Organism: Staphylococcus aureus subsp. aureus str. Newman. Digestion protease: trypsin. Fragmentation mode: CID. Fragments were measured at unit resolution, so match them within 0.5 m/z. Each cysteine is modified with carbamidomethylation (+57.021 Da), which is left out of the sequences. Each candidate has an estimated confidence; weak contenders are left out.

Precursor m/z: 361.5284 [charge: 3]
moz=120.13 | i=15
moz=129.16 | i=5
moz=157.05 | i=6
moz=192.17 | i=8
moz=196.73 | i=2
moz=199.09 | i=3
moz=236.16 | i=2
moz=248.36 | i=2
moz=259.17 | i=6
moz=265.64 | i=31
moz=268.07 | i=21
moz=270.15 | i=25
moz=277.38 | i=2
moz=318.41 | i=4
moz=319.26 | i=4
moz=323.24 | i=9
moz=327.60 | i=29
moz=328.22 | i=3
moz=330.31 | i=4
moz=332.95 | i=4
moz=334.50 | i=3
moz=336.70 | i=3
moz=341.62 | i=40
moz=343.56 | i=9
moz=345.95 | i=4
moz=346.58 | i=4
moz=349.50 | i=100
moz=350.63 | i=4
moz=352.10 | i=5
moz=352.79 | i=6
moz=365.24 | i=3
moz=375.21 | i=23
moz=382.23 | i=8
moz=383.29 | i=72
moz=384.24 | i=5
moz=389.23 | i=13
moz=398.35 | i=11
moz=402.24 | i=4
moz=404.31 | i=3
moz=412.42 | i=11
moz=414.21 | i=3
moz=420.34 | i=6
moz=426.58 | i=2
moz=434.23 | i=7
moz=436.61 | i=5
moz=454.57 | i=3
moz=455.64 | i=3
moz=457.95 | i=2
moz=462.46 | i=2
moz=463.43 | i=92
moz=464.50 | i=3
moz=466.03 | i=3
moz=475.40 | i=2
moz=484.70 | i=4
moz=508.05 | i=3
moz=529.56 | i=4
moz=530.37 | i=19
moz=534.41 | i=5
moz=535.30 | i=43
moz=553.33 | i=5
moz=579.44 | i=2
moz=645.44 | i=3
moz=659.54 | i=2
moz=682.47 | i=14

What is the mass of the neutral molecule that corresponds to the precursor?
1081.563 Da, calculated as (m/z − 1.00728) × 3.

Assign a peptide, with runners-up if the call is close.
EK[+8.0142]ATDFIDK[+8.0142] - confident, 99%

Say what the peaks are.
imm F at 120.13 | y(4)++ at 265.64 | y(2) at 270.15 | y(5)++ at 323.24 | b(6)-H2O++ at 341.62 | y(3) at 383.29 | y(3) 13C at 384.24 | b(7)-H2O++ at 398.35 | y(4) at 530.37 | b(5)-H2O at 535.30 | b(5) at 553.33 | y(5) at 645.44

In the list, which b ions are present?
b5.

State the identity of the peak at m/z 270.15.
Peak at m/z 270.15, assigned y(2): the last 2 residues (DK), charge 1+.

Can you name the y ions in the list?
y2, y3, y4 and y5.

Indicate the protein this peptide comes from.
UPF0337 protein SAV0840 (SAV0840, Q99VG5), residues 49 to 57.